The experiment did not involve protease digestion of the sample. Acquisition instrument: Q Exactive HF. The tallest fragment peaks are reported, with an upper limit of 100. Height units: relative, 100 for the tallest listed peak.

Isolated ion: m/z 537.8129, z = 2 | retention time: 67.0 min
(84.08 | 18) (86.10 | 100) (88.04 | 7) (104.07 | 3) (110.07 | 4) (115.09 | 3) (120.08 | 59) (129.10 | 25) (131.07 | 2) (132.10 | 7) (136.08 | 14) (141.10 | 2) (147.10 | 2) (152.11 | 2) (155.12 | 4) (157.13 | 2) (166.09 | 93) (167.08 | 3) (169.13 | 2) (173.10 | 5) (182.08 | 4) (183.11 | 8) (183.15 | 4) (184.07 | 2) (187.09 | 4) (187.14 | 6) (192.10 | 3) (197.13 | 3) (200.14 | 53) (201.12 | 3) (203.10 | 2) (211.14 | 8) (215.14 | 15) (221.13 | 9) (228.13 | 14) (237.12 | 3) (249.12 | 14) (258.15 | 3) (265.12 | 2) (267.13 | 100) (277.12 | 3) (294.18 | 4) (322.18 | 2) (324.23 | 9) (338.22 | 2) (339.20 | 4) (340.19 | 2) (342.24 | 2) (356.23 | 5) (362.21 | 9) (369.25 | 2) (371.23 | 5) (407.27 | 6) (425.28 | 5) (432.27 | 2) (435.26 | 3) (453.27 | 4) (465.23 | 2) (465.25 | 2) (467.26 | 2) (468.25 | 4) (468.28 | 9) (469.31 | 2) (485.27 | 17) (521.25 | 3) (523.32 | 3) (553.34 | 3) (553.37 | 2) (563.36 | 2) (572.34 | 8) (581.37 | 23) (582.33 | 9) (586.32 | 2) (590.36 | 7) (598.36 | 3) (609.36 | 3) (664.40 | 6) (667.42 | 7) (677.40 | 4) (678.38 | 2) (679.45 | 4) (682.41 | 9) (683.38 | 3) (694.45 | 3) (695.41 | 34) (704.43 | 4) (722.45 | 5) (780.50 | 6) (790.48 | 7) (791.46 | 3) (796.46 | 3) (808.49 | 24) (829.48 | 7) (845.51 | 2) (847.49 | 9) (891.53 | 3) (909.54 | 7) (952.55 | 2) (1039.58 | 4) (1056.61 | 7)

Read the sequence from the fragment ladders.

The precursor sits at m/z 537.8129 with charge 2+, so the neutral mass is 1073.611 Da.

For the y series, read from the C-terminus and start from water plus a proton (19.018):
y1 166.09: +147.07 = F
y2 267.13: +101.04 = T
y? 590.36: +323.23 = a gap, left open
y? 847.49: +257.13 = a gap, perhaps A + W, or E + K, or R + T
Remainder from the last y ion to MH+: 227.13 = a gap, perhaps A + R, or L/I + N, or Q + V

b ladder, read from the N-terminal end, beginning with a proton (1.007):
b2 228.13: +227.12 = a gap, perhaps A + R, or L/I + N, or Q + V
b3 356.23: +128.10 = K
b4 485.27: +129.04 = E
b5 582.33: +97.06 = P
b6 695.41: +113.08 = L/I
b7 808.49: +113.08 = L/I
b8 909.54: +101.05 = T
Remainder from the last b ion to MH+ minus water: 147.07 = F

These singly charged ions give only part of the sequence: <gap 227.12>KEPLLTF. L = Leu or Ile.

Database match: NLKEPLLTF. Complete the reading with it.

The gap of 227.12 is NL, calculated 227.127.
Its calculated mass is 1073.612 Da, and the precursor gives 1073.611.

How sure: 99%
Peak annotations:
* 84.08 = imm K-NH3
* 86.10 = imm L/I
* 120.08 = imm F
* 166.09 = y1
* 183.15 = int. PL-CO
* 187.14 = int. LT-CO
* 197.13 = int. LT-H2O
* 200.14 = a2
* 211.14 = int. PL
* 215.14 = int. LT
* 228.13 = b2
* 249.12 = y2-H2O
* 258.15 = int. KE
* 267.13 = y2
* 322.18 = int. EPL-H2O
* 324.23 = int. PLL
* 338.22 = b3-H2O
* 339.20 = b3-NH3
* 340.19 = int. EPL
* 356.23 = b3
* 362.21 = y3-H2O
* 371.23 = int. LKE
* 425.28 = int. PLLT
* 453.27 = int. EPLL
* 467.26 = b4-H2O
* 468.25 = b4-NH3
* 468.28 = int. LKEP
* 485.27 = b4
* 572.34 = y5-H2O
* 582.33 = b5
* 590.36 = y5
* 667.42 = a6
* 677.40 = b6-H2O
* 678.38 = b6-NH3
* 695.41 = b6
* 780.50 = a7
* 790.48 = b7-H2O
* 791.46 = b7-NH3
* 808.49 = b7
* 829.48 = y7-H2O
* 847.49 = y7
* 891.53 = b8-H2O
* 909.54 = b8